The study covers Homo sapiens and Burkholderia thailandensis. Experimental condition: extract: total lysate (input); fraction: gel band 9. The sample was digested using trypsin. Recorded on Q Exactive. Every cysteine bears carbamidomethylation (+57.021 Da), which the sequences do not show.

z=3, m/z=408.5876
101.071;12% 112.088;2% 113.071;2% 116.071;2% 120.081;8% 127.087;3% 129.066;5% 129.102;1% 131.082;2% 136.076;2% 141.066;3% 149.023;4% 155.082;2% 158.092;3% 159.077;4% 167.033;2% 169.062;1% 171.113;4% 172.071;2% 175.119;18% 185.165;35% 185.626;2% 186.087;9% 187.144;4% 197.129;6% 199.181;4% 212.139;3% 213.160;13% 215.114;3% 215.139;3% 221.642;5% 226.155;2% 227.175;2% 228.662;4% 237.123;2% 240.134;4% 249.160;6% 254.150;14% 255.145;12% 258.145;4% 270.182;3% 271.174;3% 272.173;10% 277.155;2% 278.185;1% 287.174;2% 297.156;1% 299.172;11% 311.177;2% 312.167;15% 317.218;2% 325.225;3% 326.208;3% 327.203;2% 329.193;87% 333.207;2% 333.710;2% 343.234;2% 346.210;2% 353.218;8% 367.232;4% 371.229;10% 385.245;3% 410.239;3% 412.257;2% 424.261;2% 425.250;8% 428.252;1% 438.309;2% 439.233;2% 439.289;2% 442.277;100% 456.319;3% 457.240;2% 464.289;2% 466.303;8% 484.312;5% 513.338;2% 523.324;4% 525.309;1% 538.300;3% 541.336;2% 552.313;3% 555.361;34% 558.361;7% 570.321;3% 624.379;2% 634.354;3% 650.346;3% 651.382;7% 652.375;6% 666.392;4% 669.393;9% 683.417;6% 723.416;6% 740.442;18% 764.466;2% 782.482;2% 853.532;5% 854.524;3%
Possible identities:
- IVGTLGQILGPR [99%]
Elemental formula: C55H98N16O15
Calculated mass: 1222.7398 Da
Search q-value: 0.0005
Source protein: Large ribosomal subunit protein uL1 (rplA, Q2SU16)
Residues: 123-134
Species: Burkholderia thailandensis
Neutral mass: 1222.741 Da
Stretches of unproven order: I1-V2
Assignments: imm Q (101.071); imm R-NH3 (112.088); internal-GP-CO (127.087); internal-GT-CO (131.082); internal-GT-H2O (141.066); internal-GP (155.082); y1-NH3 (158.092); internal-GT (159.077); internal-LG (171.113); y1 (175.119); a2 (185.165); internal-GQ (186.087); internal-TL-CO (187.144); internal-TL-H2O (197.129); internal-IL-CO (199.181); b2 (213.160); internal-TL (215.139); y4 2+ (221.642); internal-IL (227.175); internal-VGT-H2O (240.134); y2-NH3 (255.145); internal-VGT (258.145); b3 (270.182); y2 (272.173); y5 2+ (278.185); internal-LGQ (299.172); y3-NH3 (312.167); y3 (329.193); a4 (343.234); b4-H2O (353.218); b4 (371.229); internal-LGQI (412.257); y4-NH3 (425.250); y4 (442.277); a5 (456.319); b5-H2O (466.303); b5 (484.312); a6 (513.338); b6-H2O (523.324); b6 (541.336); y5 (555.361); b7-H2O (651.382); y6-NH3 (666.392); b7 (669.393); y6 (683.417); y7-NH3 (723.416); y7 (740.442); b8-H2O (764.466); b8 (782.482); y8 (853.532)